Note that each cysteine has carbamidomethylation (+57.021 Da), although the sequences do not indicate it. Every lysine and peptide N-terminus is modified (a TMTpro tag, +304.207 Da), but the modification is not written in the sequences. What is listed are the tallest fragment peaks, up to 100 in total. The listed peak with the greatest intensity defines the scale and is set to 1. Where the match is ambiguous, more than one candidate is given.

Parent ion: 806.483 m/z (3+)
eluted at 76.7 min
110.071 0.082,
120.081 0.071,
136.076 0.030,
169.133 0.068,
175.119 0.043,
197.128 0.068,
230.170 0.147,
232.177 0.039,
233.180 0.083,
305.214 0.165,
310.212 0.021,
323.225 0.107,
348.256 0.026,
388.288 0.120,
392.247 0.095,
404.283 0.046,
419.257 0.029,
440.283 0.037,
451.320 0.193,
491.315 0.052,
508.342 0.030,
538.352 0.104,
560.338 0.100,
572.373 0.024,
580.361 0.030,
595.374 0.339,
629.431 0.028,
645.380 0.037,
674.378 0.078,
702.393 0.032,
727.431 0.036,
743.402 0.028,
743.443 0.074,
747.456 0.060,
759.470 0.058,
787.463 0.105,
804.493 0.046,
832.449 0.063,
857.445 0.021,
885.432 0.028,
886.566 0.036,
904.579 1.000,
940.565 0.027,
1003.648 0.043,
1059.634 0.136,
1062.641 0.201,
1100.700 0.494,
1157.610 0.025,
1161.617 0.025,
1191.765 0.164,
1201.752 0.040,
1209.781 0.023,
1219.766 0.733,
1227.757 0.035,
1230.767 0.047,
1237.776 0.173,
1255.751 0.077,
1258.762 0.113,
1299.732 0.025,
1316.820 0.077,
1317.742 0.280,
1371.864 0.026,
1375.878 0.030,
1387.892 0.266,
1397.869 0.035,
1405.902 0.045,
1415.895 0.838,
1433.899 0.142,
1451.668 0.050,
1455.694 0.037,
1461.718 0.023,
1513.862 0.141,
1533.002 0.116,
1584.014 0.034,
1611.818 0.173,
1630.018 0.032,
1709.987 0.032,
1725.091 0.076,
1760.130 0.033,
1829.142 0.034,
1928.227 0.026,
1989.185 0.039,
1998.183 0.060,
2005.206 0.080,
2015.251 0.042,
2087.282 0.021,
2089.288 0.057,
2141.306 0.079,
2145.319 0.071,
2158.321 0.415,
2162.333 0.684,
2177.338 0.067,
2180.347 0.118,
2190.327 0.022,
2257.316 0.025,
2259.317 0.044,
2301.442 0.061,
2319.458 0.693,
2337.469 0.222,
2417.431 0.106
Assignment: SVS(+79.97)NLKPVPVIGSK (99%)
Modified residues: phosphorylation on S3; Formula: C88[13C]21H189N20[15N]6O31P; Matched intensity: 47%; Bond coverage: 11 of 13
Assignments:
  169.133 int PV-28
  197.128 int PV
  305.214 intact tag
  310.212 int PVI
  392.247 b1
  451.320 y1
  491.315 b2
  538.352 y2
  560.338 b3-98
  595.374 y3
  629.431 int KPV
  674.378 b4-98
  787.463 b5-98
  886.566 y6-18
  904.579 y6
  1003.648 y7
  1100.700 y8
  1219.766 b6-98
  1299.732 b6-18
  1316.820 b7-98
  1317.742 b6
  1415.895 b8-98
  1513.862 b8
  1533.002 y9
  1709.987 b10
  1725.091 b11-98
  1760.130 y11
  1829.142 y12-98
  1928.227 y13-98
  2417.431 p

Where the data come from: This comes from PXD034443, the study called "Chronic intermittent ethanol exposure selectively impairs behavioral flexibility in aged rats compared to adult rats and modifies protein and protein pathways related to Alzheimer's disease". The sample derives from Rattus norvegicus. Recorded for this sample: material: hippocampus; time: aged (70 weeks old at start); tmt mix: ethanol gavage and water gavage rats; fraction: 13. Protease for the digest: trypsin. Measurements were performed with Q Exactive HF as the instrument.